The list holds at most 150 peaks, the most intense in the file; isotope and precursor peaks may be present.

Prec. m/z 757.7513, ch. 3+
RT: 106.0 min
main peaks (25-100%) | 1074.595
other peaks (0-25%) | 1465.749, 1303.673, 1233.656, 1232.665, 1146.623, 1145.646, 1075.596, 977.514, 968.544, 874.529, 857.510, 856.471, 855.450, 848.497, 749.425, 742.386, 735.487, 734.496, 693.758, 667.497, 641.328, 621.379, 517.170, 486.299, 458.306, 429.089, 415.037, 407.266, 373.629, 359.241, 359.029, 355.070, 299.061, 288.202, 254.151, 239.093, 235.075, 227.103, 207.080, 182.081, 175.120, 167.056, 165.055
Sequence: M(+31.99)APPLVTLIASAPEVQYVALR
Chance of being right: 0.90
Mods: dioxidation on M1
Molecular formula: C103H171N25O30S
Calculated mass: 2270.2344 Da
Precursor error: -1.0 ppm
Share of listed intensity explained: 64%
Cleavages seen: 15 of 20
Source protein: AP complex subunit beta (SMACR_06034, A0A8S8ZAG0)
Order taken from the database: M1-A2, P3-V6, P13-E14
Peak assignments: 175.120 = y1, 207.080 = a2, 227.103 = int. PE, 235.075 = b2, 288.202 = y2, 359.241 = y3, 407.266 = int. PPLV, 458.306 = y4, 621.379 = y5, 641.328 = b6, 742.386 = b7, 749.425 = y6, 848.497 = y7, 855.450 = b8, 968.544 = b9, 1074.595 = y9, 1075.596 = y9 iso1, 1145.646 = y10, 1232.665 = y11

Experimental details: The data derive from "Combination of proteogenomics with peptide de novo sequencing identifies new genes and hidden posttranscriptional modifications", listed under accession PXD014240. Organism: Sordaria macrospora. Experimental condition: strain: R19027 (wild type); genotype: wild type; genome: PRJNA391581; material: mycelium; time: 7 days; medium: BMM liquid medium; method: trypsin digestion, pH 8. Protease: trypsin.